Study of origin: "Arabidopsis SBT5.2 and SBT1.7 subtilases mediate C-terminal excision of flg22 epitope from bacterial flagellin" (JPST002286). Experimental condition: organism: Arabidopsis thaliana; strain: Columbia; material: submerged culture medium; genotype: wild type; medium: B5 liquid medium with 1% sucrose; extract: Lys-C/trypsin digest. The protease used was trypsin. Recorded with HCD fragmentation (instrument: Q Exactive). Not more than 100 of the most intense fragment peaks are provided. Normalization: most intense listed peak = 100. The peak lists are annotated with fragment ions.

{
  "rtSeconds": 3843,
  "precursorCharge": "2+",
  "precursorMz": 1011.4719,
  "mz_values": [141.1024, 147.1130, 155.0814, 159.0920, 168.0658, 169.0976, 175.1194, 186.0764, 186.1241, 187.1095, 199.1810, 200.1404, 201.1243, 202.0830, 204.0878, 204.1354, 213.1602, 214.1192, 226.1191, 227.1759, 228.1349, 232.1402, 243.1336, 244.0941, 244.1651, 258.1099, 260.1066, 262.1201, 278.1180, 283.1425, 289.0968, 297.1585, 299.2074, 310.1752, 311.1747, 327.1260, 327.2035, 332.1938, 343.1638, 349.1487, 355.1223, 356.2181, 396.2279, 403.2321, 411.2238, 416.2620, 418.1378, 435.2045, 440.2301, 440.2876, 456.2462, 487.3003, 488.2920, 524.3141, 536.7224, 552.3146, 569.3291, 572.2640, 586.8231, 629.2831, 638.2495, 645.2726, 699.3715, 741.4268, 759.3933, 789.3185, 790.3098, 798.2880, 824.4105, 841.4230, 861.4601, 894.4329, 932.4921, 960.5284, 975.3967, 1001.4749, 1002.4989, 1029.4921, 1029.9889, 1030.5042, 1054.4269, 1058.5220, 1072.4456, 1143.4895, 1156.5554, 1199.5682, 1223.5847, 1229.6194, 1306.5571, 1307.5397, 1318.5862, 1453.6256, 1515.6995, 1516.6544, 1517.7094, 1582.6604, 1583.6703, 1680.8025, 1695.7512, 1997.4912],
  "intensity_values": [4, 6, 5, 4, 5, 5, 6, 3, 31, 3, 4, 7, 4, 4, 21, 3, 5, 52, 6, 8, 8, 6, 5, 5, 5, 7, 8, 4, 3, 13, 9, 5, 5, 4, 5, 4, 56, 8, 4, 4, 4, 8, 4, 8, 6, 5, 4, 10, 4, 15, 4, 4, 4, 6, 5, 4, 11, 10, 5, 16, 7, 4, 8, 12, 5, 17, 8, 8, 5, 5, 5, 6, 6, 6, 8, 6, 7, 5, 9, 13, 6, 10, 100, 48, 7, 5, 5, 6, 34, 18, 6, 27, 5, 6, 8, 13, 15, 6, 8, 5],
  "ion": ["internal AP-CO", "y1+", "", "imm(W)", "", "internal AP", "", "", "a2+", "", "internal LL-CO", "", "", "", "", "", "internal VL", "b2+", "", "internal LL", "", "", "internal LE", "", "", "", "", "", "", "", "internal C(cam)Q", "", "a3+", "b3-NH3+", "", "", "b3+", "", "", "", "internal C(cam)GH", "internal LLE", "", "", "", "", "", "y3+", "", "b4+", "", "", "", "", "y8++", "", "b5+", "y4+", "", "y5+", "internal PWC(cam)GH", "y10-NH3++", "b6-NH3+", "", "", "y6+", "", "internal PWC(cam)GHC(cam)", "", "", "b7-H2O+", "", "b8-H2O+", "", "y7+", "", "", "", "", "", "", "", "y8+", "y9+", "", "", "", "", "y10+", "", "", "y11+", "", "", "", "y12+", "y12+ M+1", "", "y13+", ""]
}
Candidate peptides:
1. NVLLEFYAPWC(cam)GHC(cam)QK (0.50)
2. NVLIEFYAPWC(cam)GHC(cam)QK (0.50)
Precursor neutral mass: 2020.929 Da